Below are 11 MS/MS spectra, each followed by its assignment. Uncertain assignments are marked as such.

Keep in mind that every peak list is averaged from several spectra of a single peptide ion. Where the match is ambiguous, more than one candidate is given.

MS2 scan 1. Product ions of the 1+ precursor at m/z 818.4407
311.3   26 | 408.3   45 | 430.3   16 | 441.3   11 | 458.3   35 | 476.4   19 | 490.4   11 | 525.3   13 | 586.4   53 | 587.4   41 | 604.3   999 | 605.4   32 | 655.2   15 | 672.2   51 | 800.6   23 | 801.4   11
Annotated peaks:
604.3  y5
605.4  y5 M+1
Sequence: VDPVNFK
Reliability: 98%
Modifications: none
Elemental formula: C38H59N9O11
Order not fixed by the main ion series: V1-D2, P3-K7

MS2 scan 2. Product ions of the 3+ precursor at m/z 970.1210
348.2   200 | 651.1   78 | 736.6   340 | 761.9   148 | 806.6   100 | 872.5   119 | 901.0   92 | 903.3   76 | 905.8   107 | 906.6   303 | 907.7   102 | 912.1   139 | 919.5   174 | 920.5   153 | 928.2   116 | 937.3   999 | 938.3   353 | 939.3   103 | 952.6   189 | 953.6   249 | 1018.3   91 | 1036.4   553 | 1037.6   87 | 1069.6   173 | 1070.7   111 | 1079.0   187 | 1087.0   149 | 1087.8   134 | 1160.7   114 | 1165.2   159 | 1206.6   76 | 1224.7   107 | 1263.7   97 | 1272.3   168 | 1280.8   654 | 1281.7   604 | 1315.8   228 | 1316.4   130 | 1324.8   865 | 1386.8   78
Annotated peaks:
348.2  y3
736.6  y6
761.9  b14++
806.6  y14-H2O++
872.5  y15++
906.6  y8
907.7  y8 M+1
919.5  b9-H2O
937.3  b9 or y16++
1036.4  b10
1037.6  b10 M+1
1069.6  y9
1070.7  y9 M+1
1079.0  y19++
1087.0  b20++
1160.7  b21++
1224.7  b22++
1272.3  b23-H2O++
1280.8  b23++
1315.8  b24-H2O++
1324.8  b24++
1386.8  y12
Sequence: TSGYDTQAIVENNESTEYGLFQISNK
Reliability: 90%
Modifications: none
Elemental formula: C125H190N32O48
Protein match: Alpha-lactalbumin (LALBA, P00709)
Position in protein: 52-77
Order not fixed by the main ion series: T1-Q7, A8-V10, N12-E14, S15-E17, G19-L20, N25-K26

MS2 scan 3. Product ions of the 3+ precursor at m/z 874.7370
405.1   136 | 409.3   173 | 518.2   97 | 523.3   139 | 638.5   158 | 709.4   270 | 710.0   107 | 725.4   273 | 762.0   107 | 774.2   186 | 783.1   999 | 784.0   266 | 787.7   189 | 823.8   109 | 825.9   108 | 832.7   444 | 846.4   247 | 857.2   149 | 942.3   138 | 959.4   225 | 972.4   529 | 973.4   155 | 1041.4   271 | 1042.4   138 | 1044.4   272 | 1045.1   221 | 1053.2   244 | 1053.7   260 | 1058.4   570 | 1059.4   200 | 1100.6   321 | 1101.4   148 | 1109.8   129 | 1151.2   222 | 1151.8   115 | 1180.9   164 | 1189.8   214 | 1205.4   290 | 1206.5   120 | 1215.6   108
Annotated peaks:
405.1  b3
409.3  y3
518.2  b4
523.3  y4
638.5  y5
709.4  y12++
725.4  y6
762.0  b13++
783.1  y13++
825.9  b14++
832.7  y14++
846.4  b7
959.4  b8
972.4  y8
973.4  y8 M+1
1041.4  b18-H2O++ or b9-NH3
1053.2  y18++
1058.4  b9
1059.4  b9 M+1
1100.6  y9
1101.4  y9 M+1
1109.8  y19++
1151.2  b20++
1189.8  y20++
1215.6  b21-H2O++
Sequence: DEC[Carbamidomethyl]ITNLLVFGFLQSC[Carbamidomethyl]SDNSFR
Reliability: 99%
Modifications: carbamidomethylation on C3 and carbamidomethylation on C16
Elemental formula: C113H172N30O38S2
Protein match: BH3-interacting domain death agonist (BID, P55957)
Position in protein: 13-34
Order not fixed by the main ion series: D1-E2, T5-L7, G11-L13, S15-C16, F21-R22

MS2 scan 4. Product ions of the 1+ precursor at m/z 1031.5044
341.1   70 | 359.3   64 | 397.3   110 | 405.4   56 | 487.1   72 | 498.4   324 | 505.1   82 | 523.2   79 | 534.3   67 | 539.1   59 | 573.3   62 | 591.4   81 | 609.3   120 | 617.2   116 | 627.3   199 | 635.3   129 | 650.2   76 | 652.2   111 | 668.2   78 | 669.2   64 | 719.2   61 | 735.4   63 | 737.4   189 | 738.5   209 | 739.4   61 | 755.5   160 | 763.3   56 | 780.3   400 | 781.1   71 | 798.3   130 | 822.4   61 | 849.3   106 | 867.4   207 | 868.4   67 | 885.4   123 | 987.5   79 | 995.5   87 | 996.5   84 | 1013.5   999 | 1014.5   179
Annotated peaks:
397.3  y3
498.4  y4
609.3  y5-H2O
617.2  b5-H2O
627.3  y5
635.3  b5
737.4  y6-H2O
755.5  y6
780.3  b6-H2O
798.3  b6
867.4  b7-H2O
868.4  b7-H2O M+1
885.4  b7
1013.5  precursor-H2O
Sequence: YLQETYSK
Reliability: 99%
Modifications: none
Elemental formula: C47H70N10O16
Protein match: Ubiquitin-conjugating enzyme E2 C (UBE2C, O00762)
Position in protein: 165-172
Order not fixed by the main ion series: Y1-L2

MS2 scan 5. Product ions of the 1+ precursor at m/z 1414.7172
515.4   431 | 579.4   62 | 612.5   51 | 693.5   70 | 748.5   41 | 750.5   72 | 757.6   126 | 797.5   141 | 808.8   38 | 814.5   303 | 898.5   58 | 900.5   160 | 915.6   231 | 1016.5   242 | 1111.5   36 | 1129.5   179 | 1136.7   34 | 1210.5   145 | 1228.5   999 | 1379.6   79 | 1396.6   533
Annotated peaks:
515.4  y5
757.6  y8
797.5  y9-NH3
814.5  y9
900.5  b10
915.6  y10
1016.5  y11
1129.5  y12
1210.5  y13-H2O
1228.5  y13
1396.6  precursor-H2O
Sequence: ADVLTTGAGNPVGDK
Reliability: 99%
Modifications: none
Elemental formula: C59H99N17O23
Protein match: Catalase (CAT, P04040)
Position in protein: 24-38
Order not fixed by the main ion series: A1-D2, A8-N10, P11-K15

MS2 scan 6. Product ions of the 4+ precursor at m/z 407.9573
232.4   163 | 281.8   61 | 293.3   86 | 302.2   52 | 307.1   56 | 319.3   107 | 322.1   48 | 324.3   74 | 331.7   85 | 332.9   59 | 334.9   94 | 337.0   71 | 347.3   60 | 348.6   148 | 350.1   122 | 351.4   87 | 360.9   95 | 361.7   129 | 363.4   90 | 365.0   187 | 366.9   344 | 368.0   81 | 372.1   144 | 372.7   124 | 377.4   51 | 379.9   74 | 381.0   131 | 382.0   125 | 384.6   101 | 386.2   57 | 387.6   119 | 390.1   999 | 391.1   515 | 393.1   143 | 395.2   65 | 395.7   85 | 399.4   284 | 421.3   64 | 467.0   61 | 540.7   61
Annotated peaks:
322.1  b3
366.9  y9+++
Sequence: GYTLPPHCSRGERR
Reliability: 90%
Modifications: none
Elemental formula: C68H109N25O20S
Protein match: Creatine kinase M-type (CKM, P06732)
Position in protein: 139-152
Order not fixed by the main ion series: G1-T3, L4-P5, P6-R14

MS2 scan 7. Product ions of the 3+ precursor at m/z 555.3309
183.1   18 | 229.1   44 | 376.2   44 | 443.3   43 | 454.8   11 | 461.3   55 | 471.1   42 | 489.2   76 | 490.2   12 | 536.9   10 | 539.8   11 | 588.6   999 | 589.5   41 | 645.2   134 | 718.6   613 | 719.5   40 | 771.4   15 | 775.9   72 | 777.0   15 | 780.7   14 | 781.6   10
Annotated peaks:
229.1  b2
376.2  b3
461.3  a4
471.1  b4-H2O
489.2  b4
490.2  b4 M+1
588.6  y11++
645.2  y12++
718.6  y13++
771.4  y7
775.9  y14++
Sequence: LDFIPGLHPILTLSK
Reliability: 99%
Modifications: none
Elemental formula: C80H130N18O20
Protein match: Leptin (LEP, P41159)
Position in protein: 60-74
Order not fixed by the main ion series: P5-H8, P9-K15

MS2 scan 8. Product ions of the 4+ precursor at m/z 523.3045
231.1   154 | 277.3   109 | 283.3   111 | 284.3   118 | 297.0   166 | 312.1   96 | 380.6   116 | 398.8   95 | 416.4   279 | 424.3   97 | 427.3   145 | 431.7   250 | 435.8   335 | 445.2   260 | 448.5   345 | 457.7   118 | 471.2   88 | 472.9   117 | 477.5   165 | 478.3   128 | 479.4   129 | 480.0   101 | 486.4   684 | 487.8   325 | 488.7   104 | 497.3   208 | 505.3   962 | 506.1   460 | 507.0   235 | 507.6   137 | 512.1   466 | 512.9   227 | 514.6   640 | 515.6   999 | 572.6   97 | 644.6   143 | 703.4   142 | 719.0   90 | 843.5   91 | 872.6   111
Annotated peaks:
431.7  b7++
505.3  b8++
572.6  y5 or y15+++
703.4  b12++
Sequence: DMEKEKTM[Oxidation]LVLALLLAKK
Reliability: 75%
Close rivals: DM[Oxidation]EKEKTMLVLALLLAKK [15%]
Protein match: BH3-interacting domain death agonist (BID, P55957)
Position in protein: 141-158

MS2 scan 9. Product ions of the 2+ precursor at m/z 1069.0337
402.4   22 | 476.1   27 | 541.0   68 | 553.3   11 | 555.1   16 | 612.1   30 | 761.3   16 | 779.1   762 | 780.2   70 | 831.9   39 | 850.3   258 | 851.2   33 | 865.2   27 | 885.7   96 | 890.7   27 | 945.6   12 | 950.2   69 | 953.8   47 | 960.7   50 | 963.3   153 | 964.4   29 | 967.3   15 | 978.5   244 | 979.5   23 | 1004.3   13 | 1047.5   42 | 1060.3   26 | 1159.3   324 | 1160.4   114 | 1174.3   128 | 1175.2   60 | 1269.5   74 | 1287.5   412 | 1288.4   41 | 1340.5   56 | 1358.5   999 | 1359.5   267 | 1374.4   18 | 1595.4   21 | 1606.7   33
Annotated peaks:
779.1  y6
780.2  y6 M+1
850.3  y7
851.2  y7 M+1
865.2  b8
885.7  b16++
963.3  y8
964.4  y8 M+1
978.5  b18++ or b9
1047.5  a10
1159.3  y10
1160.4  y10 M+1
1174.3  b11
1175.2  b11 M+1
1269.5  b12-H2O
1287.5  b12
1288.4  b12 M+1
1340.5  b13-H2O
1358.5  b13
1359.5  b13 M+1
1595.4  y14
Sequence: ELDALGHELPVLAPQWEGY
Reliability: 99%
Modifications: none
Elemental formula: C99H145N23O30
Protein match: BH3-interacting domain death agonist (BID, P55957)
Position in protein: 36-54
Order not fixed by the main ion series: E1-L5, G6-E8, P10-V11, P14-W16, E17-Y19

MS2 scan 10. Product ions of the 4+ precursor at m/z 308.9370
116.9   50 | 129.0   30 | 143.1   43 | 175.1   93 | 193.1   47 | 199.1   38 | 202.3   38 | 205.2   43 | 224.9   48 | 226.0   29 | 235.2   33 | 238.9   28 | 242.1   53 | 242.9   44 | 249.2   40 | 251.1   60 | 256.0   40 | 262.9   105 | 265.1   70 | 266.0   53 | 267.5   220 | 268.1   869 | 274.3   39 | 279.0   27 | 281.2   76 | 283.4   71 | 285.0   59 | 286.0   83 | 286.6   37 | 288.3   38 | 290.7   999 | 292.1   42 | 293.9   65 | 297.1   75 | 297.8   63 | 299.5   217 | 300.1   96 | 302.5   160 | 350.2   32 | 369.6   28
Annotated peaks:
175.1  y1
268.1  y4++
288.3  y2
Sequence: ANRPFLVFIR
Reliability: 90%
Modifications: none
Elemental formula: C59H93N17O12
Protein match: Antithrombin-III (SERPINC1, P01008)
Position in protein: 436-445
Order not fixed by the main ion series: A1-L6, V7-F8

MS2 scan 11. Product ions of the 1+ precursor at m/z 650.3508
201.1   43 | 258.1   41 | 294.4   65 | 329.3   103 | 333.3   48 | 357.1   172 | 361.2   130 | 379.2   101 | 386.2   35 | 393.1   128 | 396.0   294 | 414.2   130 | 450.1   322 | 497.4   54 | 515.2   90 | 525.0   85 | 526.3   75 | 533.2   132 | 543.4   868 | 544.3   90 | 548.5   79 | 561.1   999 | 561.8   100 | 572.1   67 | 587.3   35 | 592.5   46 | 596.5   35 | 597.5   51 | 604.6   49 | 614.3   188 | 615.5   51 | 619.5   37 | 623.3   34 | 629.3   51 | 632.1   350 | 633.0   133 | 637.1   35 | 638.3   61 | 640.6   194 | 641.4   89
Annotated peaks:
357.1  b4
393.1  y4
396.0  b5-H2O
414.2  b5
450.1  y5
533.2  a6
543.4  b6-H2O
544.3  b6-H2O M+1
561.1  b6
632.1  precursor-H2O
Sequence: SLGVGFA
Reliability: 99%
Modifications: none
Elemental formula: C30H47N7O9
Order not fixed by the main ion series: S1-L2

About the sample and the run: Source organism: Homo sapiens. How were the ions fragmented? By CID. Fragment masses are of low resolution, good to about 0.5 m/z.